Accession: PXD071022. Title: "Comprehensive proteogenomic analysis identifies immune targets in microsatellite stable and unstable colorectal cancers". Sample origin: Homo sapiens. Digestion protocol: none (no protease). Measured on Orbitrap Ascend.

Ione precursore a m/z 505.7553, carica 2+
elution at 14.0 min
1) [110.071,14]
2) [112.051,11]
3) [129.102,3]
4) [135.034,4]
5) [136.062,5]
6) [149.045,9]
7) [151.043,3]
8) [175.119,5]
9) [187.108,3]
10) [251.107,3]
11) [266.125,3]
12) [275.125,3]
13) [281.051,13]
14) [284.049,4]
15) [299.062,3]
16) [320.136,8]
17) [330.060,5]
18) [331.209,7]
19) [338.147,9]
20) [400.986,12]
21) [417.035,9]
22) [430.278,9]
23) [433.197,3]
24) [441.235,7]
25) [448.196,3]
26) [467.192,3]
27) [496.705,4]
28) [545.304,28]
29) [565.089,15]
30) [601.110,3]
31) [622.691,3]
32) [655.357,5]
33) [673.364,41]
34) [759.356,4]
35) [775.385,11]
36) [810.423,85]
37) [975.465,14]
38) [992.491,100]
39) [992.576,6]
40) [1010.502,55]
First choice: EAHQDVVGR
Estimated confidence: 99%
Other contenders: none close
Modified residues: none | Calculated monoisotopic mass: 1009.4941 Da | Precursor mass error: +1.9 ppm | Bond coverage: 7 of 8 | Stretches of unproven order: V7-G8
Assignments: [(175.119, "y1"), (331.209, "y3"), (430.278, "y4"), (545.304, "y5"), (673.364, "y6"), (810.423, "y7"), (441.235, "y8^2"), (338.147, "b3"), (655.357, "y6-18"), (320.136, "b3-18"), (448.196, "b4-18"), (1010.502, "parent"), (266.125, "int HQ"), (110.071, "Imm-H")]